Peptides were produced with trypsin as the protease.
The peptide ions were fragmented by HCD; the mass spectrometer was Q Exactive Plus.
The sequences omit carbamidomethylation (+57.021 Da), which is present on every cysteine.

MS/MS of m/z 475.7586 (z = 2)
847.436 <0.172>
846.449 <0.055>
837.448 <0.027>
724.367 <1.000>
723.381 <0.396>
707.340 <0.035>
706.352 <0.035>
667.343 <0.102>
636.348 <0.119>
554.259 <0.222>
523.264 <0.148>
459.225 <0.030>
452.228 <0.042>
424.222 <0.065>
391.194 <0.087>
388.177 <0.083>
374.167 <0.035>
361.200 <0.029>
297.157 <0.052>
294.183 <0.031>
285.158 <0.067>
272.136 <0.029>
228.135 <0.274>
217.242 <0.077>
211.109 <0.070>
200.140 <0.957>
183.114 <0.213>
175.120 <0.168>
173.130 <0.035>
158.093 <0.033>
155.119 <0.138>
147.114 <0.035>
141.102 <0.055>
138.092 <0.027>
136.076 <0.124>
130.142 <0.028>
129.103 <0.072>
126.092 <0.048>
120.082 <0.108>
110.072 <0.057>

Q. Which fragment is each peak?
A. immonium Y at 136.076 | y1-NH3 at 158.093 | y1 at 175.120 | a2 at 200.140 | b2-NH3 at 211.109 | b2 at 228.135 | y2-NH3 at 272.136 | b3-H2O at 297.157 | y3 at 452.228 | y4 at 523.264 | y5 at 636.348 | y6-NH3 at 706.352 | y6 at 723.381

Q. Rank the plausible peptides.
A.
1. NLSIAYNR: 99%

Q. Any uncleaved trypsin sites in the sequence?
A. No.